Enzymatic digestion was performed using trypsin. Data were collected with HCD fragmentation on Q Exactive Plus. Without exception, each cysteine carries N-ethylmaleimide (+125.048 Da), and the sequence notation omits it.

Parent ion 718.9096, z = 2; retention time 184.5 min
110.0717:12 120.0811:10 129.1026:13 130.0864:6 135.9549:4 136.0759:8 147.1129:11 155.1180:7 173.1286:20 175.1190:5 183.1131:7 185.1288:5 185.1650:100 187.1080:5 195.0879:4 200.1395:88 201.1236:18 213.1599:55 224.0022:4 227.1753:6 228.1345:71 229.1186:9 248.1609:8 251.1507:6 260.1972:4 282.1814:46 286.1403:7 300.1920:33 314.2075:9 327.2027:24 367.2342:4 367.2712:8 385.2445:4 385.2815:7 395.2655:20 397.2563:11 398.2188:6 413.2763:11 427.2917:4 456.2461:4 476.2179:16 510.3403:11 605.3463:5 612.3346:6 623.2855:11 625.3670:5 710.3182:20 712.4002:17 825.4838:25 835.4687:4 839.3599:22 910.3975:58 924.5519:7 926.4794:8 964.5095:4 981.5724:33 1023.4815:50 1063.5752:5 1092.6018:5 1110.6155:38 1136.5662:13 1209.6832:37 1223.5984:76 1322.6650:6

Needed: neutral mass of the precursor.
Applying (m/z − 1.00728) × 2 yields 1435.805 Da.

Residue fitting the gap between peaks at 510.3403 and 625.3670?
With a residue mass of 115.0269, aspartate (D) matches the gap of 115.0267.

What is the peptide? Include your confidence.
* NIVEGVLSDIHIK	99%

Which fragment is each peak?
110.0717 = immonium H, 129.1026 = y1-H2O, 130.0864 = y1-NH3, 147.1129 = y1, 200.1395 = a2, 228.1345 = b2, 260.1972 = y2, 286.1403 = int. VEG, 327.2027 = b3, 397.2563 = y3, 456.2461 = b4, 510.3403 = y4, 605.3463 = y11 2+, 612.3346 = b6, 625.3670 = y5, 712.4002 = y6, 825.4838 = y7, 924.5519 = y8, 981.5724 = y9, 1092.6018 = y10-H2O, 1110.6155 = y10, 1209.6832 = y11
Probable co-eluting peptide: IVSIIAESFCTK, charge 2, m/z 718.38; its peaks: 213.1599 = b2, 248.1609 = y2, 300.1920 = b3, 413.2763 = b4, 476.2179 = y3, 623.2855 = y4, 710.3182 = y5, 839.3599 = y6, 910.3975 = y7, 1023.4815 = y8, 1136.5662 = y9, 1223.5984 = y10, 1322.6650 = y11